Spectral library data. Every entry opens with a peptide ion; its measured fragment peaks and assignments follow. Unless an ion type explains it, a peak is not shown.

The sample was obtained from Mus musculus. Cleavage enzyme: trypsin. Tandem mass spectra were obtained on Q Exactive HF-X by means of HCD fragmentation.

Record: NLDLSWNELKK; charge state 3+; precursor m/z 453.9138
129.102 45 y1-H2O
147.113 22 y1
159.092 25 imm W
183.113 35 int(LS-H2O)
200.140 100 a2
201.124 68 int(LS)
228.134 21 b2
229.118 16 int(LD)
275.208 15 y2
388.291 11 y3
409.232 7 y6++
499.324 5 y4-H2O
509.293 10 y8++
517.205 4 int(SWNE)
517.334 8 y4
566.804 5 y9++
614.350 5 y5-NH3
631.379 16 y5
817.457 11 y6
904.488 19 y7
Confidence in the match: almost certain

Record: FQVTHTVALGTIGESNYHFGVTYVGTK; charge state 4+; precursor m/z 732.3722
201.123 15 int(VT)
276.134 28 b2
305.182 36 y3
357.682 8 b6++
358.174 9 b3-NH3
404.252 17 y4
439.231 8 int(VTHT)
442.736 8 b8++
554.793 8 y10++
567.309 10 y5
569.308 9 b11-H2O++
668.364 21 y6
714.365 26 b6
736.862 19 y13++
824.453 36 y8
829.895 100 y15++
884.467 72 b8
886.442 33 y16++
956.469 18 y18-H2O++
965.474 27 y18++
971.519 45 y9
997.536 22 b9
1048.537 12 y20-H2O++
1054.574 17 b10
1108.580 35 y10
1137.607 25 b11-H2O
1155.621 10 b11
1271.641 7 y11
1385.683 4 y12
1472.733 6 y13
1658.771 8 y15
Confidence in the match: almost certain

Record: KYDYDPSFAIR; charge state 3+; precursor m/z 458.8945
120.081 100 imm F
136.076 92 imm Y
175.119 71 y1
288.203 18 y2
292.166 16 b2
345.699 11 y6++
359.240 52 y3
506.309 61 y4
593.340 40 y5
672.381 15 y6-H2O
685.281 45 b5
690.393 15 y6
Confidence in the match: almost certain

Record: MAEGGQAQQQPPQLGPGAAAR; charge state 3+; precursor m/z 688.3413
155.081 4 int(GP)
175.090 9 a2
175.119 38 y1
203.085 9 b2
226.119 13 int(QP)
257.124 9 int(QQ)
323.172 14 int(QPP)
436.258 7 int(PPQL)
469.265 15 y10++
517.791 100 y11++
542.305 23 y6
599.326 44 y7
712.410 24 y8
773.323 9 b8
823.448 8 y9-NH3
901.383 9 b9
937.521 35 y10
1029.439 12 b10
1034.574 48 y11
Confidence in the match: almost certain

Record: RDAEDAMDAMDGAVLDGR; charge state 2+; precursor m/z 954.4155
157.109 4 y1-H2O
158.092 4 y1-NH3
175.119 10 y1
215.115 4 y2-NH3
232.141 100 y2
272.136 11 b2
330.142 3 y3-NH3
347.169 4 y3
443.230 4 y4-NH3
460.249 2 y4
472.215 8 b4
570.214 6 b5-NH3
587.242 54 b5
658.278 3 b6
687.379 68 y7
789.323 3 b7
802.397 2 y8
887.315 4 b8-NH3
904.346 46 b8
945.904 37 parent-NH3++
1004.484 37 y10
1106.427 3 b10
1204.410 3 b11-NH3
1221.451 43 b11
1250.558 2 y12
1321.590 29 y13
1349.517 5 b13
1436.626 4 y14
1448.584 3 b14
1561.666 3 b15
1636.676 5 y16
1659.664 2 b16-NH3
1676.690 35 b16
1733.698 2 b17
1751.739 3 y17
Confidence in the match: almost certain

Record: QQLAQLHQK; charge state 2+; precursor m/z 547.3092
84.045 27 imm Q-NH3
84.081 37 imm K-NH3
86.097 100 imm L/I
101.072 47 a1
129.103 62 y1-H2O
147.113 57 y1
240.098 53 b2-NH3
258.145 39 y2-NH3
275.172 29 y2
353.182 41 b3-NH3
412.230 35 y3
538.297 64 parent-H2O++
653.368 14 y5
664.376 9 b6-H2O
724.416 36 y6
802.431 7 b7-NH3
837.502 41 y7
Confidence in the match: almost certain